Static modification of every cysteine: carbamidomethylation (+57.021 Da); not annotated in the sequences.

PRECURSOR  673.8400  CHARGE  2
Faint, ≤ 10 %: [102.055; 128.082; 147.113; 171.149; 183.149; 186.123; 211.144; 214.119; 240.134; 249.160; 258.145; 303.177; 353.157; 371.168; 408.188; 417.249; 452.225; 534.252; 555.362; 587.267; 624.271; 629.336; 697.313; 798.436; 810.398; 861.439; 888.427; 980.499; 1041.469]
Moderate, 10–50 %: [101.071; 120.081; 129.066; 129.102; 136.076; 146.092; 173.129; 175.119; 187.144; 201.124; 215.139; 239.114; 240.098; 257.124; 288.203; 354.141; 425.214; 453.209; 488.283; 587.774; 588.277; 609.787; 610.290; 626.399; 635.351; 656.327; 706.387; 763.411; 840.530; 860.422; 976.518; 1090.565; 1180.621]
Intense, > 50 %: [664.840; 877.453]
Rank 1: QQNVNGAFAELR (confidence 0.90)
Mods: none; Elemental formula: C57H91N19O19; Matched intensity: 58%; Cleavages seen: 10 of 11; Order taken from the database: none
Explained peaks:
175.119 → y1
288.203 → y2
417.249 → y3
488.283 → y4
635.351 → y5
706.387 → y6
763.411 → y7
877.453 → y8
976.518 → y9
1090.565 → y10
257.124 → b2
371.168 → b3
860.422 → y8-NH3
239.114 → b2-H2O
240.098 → b2-NH3
353.157 → b3-H2O
354.141 → b3-NH3
452.225 → b4-H2O
453.209 → b4-NH3
624.271 → b6-NH3
1041.469 → b10-H2O
101.071 → a1
664.840 → precursor-H2O^2
129.066 → int. GA
186.123 → int. NV-CO
214.119 → int. NV
102.055 → imm. E
120.081 → imm. F

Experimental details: Species sampled: Homo sapiens. Sample conditions: strain: K562; material: nuclear fraction; extract: total protein; method: nanoLC-MS/MS Q Exactive Plus, data-dependent. Digested with trypsin. Fragmentation by HCD.